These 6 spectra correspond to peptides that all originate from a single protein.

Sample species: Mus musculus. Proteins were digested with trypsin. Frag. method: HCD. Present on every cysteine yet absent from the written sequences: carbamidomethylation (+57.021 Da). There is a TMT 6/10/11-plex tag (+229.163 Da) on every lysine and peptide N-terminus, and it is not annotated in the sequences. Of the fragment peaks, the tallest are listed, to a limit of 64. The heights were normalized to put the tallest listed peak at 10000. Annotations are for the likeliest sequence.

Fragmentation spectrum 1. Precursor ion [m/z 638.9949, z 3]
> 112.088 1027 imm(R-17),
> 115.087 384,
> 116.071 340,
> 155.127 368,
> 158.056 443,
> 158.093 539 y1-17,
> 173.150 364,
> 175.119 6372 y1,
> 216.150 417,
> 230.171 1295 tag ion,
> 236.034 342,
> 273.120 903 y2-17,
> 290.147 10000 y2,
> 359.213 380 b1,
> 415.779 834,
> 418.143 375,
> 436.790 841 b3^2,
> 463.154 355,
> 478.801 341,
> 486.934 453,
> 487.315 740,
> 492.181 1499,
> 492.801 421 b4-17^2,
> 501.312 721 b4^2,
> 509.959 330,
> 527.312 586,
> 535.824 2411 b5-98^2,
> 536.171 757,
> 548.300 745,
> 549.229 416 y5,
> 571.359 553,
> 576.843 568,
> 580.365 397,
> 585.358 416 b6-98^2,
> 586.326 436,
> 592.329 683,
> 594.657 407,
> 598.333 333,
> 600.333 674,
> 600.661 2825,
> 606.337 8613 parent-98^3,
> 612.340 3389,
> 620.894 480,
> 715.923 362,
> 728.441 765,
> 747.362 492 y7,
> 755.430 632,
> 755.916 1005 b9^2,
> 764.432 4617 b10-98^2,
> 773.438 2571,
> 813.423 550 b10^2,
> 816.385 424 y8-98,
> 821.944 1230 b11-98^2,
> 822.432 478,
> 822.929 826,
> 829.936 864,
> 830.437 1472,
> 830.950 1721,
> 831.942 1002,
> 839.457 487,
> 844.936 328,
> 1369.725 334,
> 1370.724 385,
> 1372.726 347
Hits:
* EKRES(+79.97)VVSGDDR	0.99

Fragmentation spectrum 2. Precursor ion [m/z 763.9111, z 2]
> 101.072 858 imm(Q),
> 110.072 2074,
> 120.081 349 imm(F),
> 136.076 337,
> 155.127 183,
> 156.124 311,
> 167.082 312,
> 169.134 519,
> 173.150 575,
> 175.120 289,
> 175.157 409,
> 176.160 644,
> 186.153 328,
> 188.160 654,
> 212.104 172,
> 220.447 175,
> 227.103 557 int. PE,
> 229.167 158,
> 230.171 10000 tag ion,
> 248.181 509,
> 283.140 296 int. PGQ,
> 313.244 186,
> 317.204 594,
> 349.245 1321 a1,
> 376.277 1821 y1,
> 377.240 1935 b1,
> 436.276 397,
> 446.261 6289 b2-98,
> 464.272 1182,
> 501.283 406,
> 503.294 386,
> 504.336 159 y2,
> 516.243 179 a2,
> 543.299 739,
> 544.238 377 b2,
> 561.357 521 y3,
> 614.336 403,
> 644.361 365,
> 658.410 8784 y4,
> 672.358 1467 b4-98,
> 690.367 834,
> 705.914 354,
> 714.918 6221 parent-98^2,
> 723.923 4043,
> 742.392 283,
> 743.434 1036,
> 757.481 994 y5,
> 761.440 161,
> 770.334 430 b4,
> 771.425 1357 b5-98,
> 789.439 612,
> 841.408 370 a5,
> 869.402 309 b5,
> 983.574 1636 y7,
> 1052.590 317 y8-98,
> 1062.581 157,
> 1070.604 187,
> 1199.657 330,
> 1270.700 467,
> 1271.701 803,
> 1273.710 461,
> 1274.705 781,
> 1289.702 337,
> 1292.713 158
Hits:
* FS(+79.97)PEVPGQK	0.99

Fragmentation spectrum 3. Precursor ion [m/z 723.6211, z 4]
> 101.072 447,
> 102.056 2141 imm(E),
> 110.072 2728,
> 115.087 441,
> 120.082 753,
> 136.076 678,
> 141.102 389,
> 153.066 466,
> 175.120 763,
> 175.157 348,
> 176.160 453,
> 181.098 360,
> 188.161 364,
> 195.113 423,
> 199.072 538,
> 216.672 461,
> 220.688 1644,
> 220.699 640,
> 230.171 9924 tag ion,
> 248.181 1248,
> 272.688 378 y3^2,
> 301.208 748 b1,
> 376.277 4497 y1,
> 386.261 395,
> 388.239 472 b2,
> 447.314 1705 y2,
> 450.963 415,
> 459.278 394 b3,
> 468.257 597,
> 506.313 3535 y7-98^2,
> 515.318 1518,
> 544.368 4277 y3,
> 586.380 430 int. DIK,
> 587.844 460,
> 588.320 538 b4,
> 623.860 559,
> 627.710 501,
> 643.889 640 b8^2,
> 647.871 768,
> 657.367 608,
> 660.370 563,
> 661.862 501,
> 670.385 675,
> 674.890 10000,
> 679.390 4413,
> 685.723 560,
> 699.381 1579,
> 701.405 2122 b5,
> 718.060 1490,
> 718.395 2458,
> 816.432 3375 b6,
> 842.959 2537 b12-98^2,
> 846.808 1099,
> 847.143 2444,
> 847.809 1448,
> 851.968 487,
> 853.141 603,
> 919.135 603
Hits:
* ASAELDIKDVS(+79.97)DERLS(+79.97)PAK	0.90

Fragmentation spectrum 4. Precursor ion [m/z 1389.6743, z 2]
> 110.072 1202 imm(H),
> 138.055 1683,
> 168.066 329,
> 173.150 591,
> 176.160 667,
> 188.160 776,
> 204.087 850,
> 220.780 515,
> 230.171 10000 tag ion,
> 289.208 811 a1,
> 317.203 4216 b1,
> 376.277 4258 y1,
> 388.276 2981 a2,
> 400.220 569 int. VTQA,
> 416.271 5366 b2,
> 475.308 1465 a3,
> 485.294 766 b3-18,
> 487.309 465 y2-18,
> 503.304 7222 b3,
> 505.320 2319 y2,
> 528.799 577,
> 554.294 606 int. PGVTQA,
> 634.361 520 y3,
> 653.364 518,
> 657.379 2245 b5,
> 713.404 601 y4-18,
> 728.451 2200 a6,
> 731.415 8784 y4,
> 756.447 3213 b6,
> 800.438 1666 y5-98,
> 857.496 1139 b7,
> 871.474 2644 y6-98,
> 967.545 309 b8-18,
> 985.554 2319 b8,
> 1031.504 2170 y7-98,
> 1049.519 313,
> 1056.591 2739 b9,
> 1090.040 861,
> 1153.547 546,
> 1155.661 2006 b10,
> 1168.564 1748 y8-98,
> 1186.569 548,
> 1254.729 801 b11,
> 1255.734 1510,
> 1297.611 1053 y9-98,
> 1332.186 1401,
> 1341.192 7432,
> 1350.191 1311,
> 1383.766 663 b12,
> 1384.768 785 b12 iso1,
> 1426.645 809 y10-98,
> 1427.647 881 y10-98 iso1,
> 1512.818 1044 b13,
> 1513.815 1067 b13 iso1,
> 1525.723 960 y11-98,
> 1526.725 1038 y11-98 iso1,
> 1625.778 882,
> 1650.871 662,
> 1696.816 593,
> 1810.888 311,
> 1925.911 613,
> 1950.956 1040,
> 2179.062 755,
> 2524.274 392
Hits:
* SVSPGVTQAVVEEHCAS(+79.97)PEEK	0.99

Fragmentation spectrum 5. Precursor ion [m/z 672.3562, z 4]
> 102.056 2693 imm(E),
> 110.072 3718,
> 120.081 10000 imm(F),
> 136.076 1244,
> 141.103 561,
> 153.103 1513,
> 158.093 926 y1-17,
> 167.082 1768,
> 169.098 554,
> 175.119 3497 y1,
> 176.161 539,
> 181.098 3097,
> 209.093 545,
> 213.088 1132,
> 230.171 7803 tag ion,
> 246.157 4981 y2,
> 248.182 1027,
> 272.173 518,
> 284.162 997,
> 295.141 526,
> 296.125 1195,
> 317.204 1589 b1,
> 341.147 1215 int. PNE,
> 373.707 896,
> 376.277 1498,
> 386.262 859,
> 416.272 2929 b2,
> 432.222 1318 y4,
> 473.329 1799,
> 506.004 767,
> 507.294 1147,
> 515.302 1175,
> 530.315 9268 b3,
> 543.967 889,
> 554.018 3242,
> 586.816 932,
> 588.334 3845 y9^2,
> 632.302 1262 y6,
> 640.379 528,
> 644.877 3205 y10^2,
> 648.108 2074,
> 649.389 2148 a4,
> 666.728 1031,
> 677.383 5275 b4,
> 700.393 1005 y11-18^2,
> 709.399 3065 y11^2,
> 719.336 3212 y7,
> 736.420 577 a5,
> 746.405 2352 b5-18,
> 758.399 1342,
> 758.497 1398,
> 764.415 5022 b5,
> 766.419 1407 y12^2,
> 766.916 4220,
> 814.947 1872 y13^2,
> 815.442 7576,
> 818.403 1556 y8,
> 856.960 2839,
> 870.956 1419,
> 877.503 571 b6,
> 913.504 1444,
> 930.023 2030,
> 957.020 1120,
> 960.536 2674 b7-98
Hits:
* SVNFSLT(+79.97)PNEIKVSAEGEAR	0.98

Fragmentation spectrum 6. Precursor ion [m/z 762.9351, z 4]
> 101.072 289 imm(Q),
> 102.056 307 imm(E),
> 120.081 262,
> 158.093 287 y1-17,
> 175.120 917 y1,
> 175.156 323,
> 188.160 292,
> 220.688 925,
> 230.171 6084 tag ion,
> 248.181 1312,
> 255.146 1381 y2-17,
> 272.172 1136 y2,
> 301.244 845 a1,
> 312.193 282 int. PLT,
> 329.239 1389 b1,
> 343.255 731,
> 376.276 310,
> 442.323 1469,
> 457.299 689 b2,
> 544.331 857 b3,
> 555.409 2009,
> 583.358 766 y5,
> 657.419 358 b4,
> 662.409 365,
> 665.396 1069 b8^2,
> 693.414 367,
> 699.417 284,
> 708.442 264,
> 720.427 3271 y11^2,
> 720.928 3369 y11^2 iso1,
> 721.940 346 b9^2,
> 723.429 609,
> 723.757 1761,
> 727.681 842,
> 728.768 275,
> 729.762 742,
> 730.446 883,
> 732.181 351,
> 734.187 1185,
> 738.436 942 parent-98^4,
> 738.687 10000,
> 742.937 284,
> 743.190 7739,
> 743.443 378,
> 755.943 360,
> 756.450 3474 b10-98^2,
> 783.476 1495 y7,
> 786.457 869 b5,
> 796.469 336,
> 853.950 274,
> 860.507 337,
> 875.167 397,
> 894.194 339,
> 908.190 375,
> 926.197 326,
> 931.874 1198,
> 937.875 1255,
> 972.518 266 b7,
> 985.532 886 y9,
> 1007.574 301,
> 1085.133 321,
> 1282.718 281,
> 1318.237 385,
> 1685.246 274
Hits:
* VQSLEGEKLS(+79.97)PKSDISPLTPR	0.99

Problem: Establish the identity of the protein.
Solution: Microtubule-associated protein 1B (Map1b, P14873).